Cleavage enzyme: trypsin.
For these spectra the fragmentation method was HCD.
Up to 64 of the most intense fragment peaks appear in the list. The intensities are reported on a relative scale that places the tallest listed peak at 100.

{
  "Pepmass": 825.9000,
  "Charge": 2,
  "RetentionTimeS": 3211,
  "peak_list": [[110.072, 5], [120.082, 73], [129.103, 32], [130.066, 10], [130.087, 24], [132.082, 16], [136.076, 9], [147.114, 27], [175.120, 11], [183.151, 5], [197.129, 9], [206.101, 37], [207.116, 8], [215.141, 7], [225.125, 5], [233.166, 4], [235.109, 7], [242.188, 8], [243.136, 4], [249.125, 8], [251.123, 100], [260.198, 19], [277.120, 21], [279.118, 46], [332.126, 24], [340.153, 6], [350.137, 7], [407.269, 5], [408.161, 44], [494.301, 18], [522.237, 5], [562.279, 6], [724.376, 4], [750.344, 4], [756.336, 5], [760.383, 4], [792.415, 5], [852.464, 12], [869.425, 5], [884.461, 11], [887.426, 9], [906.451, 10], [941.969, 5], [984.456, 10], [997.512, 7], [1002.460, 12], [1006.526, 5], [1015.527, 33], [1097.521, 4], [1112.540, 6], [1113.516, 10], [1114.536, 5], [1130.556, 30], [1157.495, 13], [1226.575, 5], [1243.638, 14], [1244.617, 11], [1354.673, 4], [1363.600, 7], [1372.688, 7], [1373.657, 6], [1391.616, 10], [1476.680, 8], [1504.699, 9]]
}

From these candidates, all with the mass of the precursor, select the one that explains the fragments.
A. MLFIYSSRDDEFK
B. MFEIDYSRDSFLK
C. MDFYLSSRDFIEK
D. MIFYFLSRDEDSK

B; MFEIDYSRDSFLK. Matching the b and y ions to the spectrum gives 3 for A, 15 for B, 3 for C and 3 for D.

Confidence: 0.99
Fragment assignments:
- a2+, 251.123
- immonium F, 120.082
- b2+, 279.118
- b3+, 408.161
- y8+, 1015.527
- y1-H2O+, 129.103
- y9+, 1130.556
- y1+, 147.114
- int(DSF-H2O), 332.126
- y1-NH3+, 130.087
- int(FE), 277.120
- y2+, 260.198
- y4+, 494.301
- y10+, 1243.638
- b9+, 1157.495
- y7+, 852.464
- y9-NH3+, 1113.516
- b11+, 1391.616
- immonium Y, 136.076
- b12+, 1504.699
- int(FE-CO), 249.125
- int(SF-CO), 207.116
- y2-H2O+, 242.188
- int(SF), 235.109
- int(EI-CO), 215.141
- int(DSF), 350.137
- y11+, 1372.688
- a11+, 1363.600
- y8-H2O+, 997.512
- y9-H2O+, 1112.540
- y3+, 407.269
- int(EI-H2O), 225.125
- int(DYSR), 522.237
- int(EI), 243.136
- y12++, 760.383
- y11-H2O+, 1354.673